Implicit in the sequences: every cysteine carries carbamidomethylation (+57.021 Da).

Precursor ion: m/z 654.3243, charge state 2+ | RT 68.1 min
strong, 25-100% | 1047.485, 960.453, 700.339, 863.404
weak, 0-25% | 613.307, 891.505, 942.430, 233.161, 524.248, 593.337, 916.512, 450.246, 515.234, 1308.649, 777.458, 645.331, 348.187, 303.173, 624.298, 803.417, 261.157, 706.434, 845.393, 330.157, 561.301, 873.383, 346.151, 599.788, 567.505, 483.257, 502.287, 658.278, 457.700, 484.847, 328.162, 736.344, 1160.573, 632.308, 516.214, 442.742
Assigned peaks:
ion	m/z
y2 +QR	303.173
y3 +F	450.246
y4 +Y	613.307
y5 +S	700.339
y6 +Y	863.404
y7 +P	960.453
y8 +S	1047.485
y8++	524.248
y9 +I	1160.573
b2 +FI	261.157
b3 +S	348.187
y6-H2O	845.393
y7-H2O	942.430
y8-H2O++	515.234
a2	233.161
Matches:
1. FISPYSYFQR [99%]
Modified residues: none; Molecular formula: C64H86N14O16; Calculated mass: 1306.6346 Da; Matched intensity: 77%; Cleavages seen: 8 of 9; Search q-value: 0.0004; Order not shown by the fragments: Q9-R10

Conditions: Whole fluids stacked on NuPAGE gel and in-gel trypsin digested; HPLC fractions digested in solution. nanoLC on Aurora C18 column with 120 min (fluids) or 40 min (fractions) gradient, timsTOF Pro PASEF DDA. The protease here was trypsin. Measurements were performed with timsTOF Pro as the instrument.